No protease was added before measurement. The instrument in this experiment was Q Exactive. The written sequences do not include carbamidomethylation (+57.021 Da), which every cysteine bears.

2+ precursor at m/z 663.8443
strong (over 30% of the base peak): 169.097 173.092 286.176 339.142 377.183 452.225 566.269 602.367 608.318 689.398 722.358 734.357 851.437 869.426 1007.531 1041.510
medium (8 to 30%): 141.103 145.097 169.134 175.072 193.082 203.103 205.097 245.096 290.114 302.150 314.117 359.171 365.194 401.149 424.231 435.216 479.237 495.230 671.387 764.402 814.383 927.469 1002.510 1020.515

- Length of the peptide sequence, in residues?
  14 residues long.

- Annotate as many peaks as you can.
  1041.510 [b11], 286.176 [y3], 851.437 [y9], 377.183 [b4], 1007.531 [y11], 339.142 [internal SGGH], 173.092 [b2], 145.097 [a2], 302.150 [b3-H2O], 814.383 [b9], 764.402 [y8], 365.194 [internal HIN], 927.469 [b10], 359.171 [b4-H2O]

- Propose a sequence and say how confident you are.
  ATFGVSGGHINPAV (secure, 99%)

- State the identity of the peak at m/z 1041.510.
  The ion at m/z 1041.510 is b11, corresponding to the first 11 residues (ATFGVSGGHIN), charge 1+.